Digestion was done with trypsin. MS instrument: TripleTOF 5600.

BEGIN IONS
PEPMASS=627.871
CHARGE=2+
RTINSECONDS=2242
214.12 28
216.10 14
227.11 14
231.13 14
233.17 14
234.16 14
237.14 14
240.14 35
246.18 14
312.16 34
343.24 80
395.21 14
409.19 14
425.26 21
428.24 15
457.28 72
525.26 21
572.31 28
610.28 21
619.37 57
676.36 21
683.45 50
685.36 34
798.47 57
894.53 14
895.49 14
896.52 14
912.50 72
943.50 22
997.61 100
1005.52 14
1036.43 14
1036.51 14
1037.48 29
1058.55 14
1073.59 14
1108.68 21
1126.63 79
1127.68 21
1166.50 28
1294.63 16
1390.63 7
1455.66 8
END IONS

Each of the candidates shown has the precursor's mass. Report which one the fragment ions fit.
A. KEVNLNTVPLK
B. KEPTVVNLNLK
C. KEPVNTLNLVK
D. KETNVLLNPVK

Answer D: KETNVLLNPVK.

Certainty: 99%
Matched peaks:
y9 997.61
y3 343.24
y10 1126.63
b8 912.50
y4 457.28
p-NH3++ 619.37
b7 798.47
y6 683.45
b2-H2O 240.14
internal NV 214.12
b5 572.31
y2 246.18
b8-NH3 895.49